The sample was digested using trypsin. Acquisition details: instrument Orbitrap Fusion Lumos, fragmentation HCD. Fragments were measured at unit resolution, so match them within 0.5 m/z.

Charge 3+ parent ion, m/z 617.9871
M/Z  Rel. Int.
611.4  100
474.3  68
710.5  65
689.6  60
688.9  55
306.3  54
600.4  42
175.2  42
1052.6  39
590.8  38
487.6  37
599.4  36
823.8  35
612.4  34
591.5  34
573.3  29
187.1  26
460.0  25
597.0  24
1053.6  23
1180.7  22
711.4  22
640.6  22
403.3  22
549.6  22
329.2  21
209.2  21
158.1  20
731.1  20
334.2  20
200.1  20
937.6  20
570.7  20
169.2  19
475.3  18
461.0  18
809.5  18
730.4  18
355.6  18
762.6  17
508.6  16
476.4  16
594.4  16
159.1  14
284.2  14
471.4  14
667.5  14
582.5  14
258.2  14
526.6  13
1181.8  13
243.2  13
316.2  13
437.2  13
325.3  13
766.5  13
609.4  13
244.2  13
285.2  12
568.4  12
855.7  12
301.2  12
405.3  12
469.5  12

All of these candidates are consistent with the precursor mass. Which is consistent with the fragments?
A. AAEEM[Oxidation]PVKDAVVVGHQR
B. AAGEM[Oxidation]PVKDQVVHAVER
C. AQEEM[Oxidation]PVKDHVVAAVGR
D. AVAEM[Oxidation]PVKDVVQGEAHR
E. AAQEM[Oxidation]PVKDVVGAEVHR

Candidate B.

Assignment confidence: 99%
Peak labels: {"y1-17": 158.1, "y1": 175.2, "b3": 200.1, "a4": 301.2, "y5^2": 306.3, "b4": 329.2, "y3": 403.3, "y7^2": 405.3, "y8^2": 469.5, "y4": 474.3, "y4 13C": 475.3, "b6": 573.3, "y10^2": 590.8, "y5-17 or y16^3": 594.4, "y5": 611.4, "y5 13C": 612.4, "y11^2": 640.6, "y12^2": 688.9, "y6": 710.5, "y6 13C": 711.4, "y13^2": 762.6, "y7": 809.5, "y15^2": 855.7, "y8": 937.6, "y9": 1052.6, "y9 13C": 1053.6, "y10": 1180.7, "y10 13C": 1181.8}